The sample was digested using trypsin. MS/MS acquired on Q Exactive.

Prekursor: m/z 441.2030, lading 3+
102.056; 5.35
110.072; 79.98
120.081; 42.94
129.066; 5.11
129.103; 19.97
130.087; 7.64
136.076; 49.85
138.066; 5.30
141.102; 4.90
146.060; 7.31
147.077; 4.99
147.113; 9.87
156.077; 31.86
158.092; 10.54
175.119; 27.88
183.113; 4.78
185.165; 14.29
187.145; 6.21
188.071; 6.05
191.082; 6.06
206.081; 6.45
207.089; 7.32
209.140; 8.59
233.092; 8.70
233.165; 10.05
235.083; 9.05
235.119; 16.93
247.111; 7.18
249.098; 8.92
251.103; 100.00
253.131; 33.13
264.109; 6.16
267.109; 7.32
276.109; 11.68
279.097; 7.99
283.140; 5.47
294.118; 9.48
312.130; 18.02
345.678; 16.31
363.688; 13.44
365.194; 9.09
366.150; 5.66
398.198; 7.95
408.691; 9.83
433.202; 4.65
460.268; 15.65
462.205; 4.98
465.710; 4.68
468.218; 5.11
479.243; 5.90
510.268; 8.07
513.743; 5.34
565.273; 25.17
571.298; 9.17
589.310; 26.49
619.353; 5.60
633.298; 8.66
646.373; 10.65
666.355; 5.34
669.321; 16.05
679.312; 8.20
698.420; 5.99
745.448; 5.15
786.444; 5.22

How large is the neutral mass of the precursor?
1320.587 Da = 3 × (m/z − 1.00728).

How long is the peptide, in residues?
The peptide has 11 residues.

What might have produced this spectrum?
1) DYLNHNPTNPH (99%)

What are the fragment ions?
110.07 (immonium H); 136.08 (immonium Y); 138.07 (y1-H2O+); 156.08 (y1+); 235.12 (y2-H2O+); 251.10 (a2+); 253.13 (y2+); 279.10 (b2+); 283.14 (y5++); 365.19 (internal-LNH); 366.15 (internal-NHN); 408.69 (y7++); 465.71 (y8++); 468.22 (y4+); 513.74 (y9-NH3++); 565.27 (y5+); 679.31 (y6+)

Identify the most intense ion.
You are looking at a2+ at m/z 251.103, which corresponds to the first 2 residues (DY), charge 1+, minus CO.

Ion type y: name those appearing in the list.
y1, y2, y4, y5, y6, y7 and y8.